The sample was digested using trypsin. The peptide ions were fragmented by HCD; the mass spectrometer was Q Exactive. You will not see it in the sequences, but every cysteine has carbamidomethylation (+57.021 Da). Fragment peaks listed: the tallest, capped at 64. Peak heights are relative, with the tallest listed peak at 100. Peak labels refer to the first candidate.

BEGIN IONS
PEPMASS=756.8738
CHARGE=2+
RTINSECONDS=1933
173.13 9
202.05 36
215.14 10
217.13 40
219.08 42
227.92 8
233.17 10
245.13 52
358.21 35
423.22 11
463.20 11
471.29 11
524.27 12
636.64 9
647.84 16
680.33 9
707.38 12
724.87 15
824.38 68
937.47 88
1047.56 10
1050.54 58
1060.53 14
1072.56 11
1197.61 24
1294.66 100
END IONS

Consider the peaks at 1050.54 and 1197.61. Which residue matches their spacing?
Gap of 147.07 observed, consistent with residue mass 147.07 for phenylalanine (F).

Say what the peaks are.
423.22 y(3) +FEK
524.27 y(4) +T
824.38 y(7) +GNE
937.47 y(8) +I
1050.54 y(9) +I
1197.61 y(10) +F
1294.66 y(11) +P
647.84 y(11)++
219.08 b(2) +AM(+15.99)
463.20 b(4) +PF
217.13 int(PF-CO)
245.13 int(PF)
358.21 int(PFI)

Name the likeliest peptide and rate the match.
AM(+15.99)PFIIGNETFEK, confident, 99%

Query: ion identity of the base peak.
m/z 1294.66 is y(11): the last 11 residues (PFIIGNETFEK), charge 1+.

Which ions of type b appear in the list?
b2 and b4.

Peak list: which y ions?
y3, y4, y7, y8, y9, y10 and y11.